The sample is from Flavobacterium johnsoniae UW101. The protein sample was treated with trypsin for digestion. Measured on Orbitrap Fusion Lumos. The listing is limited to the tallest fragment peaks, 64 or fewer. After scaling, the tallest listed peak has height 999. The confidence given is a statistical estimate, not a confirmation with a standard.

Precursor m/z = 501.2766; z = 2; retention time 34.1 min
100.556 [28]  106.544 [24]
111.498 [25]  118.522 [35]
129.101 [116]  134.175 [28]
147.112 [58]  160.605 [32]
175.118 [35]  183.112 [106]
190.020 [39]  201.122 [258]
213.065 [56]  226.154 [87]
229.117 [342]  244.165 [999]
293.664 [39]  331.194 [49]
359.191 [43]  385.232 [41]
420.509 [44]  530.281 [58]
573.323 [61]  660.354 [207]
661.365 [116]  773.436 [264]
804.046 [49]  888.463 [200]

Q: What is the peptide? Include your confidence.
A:
1. IDLSTLDPK (firm, 99%)

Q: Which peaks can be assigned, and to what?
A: 244.165 (y2) | 229.117 (b2) | 773.436 (y7) | 201.122 (a2) | 660.354 (y6) | 888.463 (y8) | 129.101 (y1-18) | 226.154 (y2-18) | 573.323 (y5) | 147.112 (y1) | 530.281 (b5) | 359.191 (y3)

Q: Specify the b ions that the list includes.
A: b2 and b5.